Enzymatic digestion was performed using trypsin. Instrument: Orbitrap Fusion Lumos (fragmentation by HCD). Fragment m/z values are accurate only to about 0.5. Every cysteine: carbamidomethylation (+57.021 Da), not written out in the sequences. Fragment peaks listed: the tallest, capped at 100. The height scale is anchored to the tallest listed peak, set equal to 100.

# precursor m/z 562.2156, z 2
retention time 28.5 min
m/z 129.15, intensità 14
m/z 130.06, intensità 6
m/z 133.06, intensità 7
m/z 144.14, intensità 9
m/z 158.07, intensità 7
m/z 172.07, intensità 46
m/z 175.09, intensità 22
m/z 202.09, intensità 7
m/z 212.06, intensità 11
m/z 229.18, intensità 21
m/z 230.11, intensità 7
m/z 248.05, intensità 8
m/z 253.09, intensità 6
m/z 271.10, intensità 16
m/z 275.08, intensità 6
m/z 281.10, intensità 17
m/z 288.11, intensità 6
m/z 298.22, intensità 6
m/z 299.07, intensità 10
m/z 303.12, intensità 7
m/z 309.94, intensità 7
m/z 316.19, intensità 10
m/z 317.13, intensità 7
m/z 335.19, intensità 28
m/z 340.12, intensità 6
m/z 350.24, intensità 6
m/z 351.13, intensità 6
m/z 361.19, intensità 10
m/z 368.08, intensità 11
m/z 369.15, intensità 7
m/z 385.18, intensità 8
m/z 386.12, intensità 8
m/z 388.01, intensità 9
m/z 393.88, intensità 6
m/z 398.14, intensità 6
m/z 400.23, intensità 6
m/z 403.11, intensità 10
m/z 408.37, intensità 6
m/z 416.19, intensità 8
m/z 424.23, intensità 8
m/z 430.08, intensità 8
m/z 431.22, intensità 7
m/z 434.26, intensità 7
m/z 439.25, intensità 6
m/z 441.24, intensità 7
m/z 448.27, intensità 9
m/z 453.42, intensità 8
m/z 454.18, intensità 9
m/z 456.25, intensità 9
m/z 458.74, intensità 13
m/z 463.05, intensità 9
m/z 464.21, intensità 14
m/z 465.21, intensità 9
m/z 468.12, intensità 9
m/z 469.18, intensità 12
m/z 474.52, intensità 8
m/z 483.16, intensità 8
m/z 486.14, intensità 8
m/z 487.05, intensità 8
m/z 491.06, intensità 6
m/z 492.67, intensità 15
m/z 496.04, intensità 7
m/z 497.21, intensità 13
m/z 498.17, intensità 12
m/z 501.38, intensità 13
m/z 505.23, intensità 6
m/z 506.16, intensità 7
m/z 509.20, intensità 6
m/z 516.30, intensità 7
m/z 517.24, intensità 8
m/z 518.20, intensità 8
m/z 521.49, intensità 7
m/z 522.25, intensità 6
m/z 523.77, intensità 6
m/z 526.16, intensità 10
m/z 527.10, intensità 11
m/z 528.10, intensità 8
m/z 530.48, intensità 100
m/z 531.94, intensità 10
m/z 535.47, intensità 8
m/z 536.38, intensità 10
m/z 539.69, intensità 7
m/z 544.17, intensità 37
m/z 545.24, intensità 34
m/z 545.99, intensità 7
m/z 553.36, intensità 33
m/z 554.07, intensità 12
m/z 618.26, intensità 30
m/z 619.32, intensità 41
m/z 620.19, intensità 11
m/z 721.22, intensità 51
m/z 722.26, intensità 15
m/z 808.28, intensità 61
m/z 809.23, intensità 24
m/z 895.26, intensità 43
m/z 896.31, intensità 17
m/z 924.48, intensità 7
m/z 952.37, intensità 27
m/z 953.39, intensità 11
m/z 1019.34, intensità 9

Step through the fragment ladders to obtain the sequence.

The precursor ion at m/z 562.2156 carries charge 2+, so its neutral mass is 1122.417 Da.

y series | from C-terminus | start H2O + H+ (19.018):
y1 175.09: +156.07 = R
y2 335.19: +160.10 = C(+57.02)
y3 464.21: +129.02 = E
y5 721.22: +257.01 = a gap that may be A + W, or C(+57.02) + P, or E + K/Q, or R + T (this step gives no order)
y6 808.28: +87.06 = S
y7 895.26: +86.98 = S
y8 952.37: +57.11 = G
Last y -> MH+ (whole peptide): 171.05 = a gap that may be G + N (this step gives no order)

b ions in order from the N-terminus, measured from a proton (1.007):
b2 172.07: +171.06 = a gap that may be G + N (this step gives no order)
b3 229.18: +57.11 = G
b4 316.19: +87.01 = S
b5 403.11: +86.92 = S

Putting the steps together: {171.06}GSS{257.01}ECR. This is not a full sequence.

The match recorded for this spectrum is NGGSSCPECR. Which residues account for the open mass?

171.06 Da is NG, whose residues add up to 171.064.
257.01 Da is C(cam)P, whose residues add up to 257.083.
Its calculated mass is 1122.418 Da, and the precursor gives 1122.417.

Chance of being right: 99%
Annotation: a_2 = 144.14, y_1-NH3 = 158.07, b_2 = 172.07, y_1 = 175.09, b_3-NH3 = 212.06, b_3 = 229.18, a_4 = 288.11, b_4-H2O = 298.22, b_4-NH3 = 299.07, b_4 = 316.19, y_2 = 335.19, y_5²⁺ = 361.19, b_5-H2O = 385.18, b_5-NH3 = 386.12, b_5 = 403.11, y_7²⁺ = 448.27, y_3 = 464.21, y_9²⁺ = 505.23, y_4-NH3 = 544.17, prec-H2O²⁺ = 553.36, y_5 = 721.22, y_5 13C = 722.26, y_6 = 808.28, y_6 13C = 809.23, y_7 = 895.26, y_7 13C = 896.31, y_8 = 952.37, y_8 13C = 953.39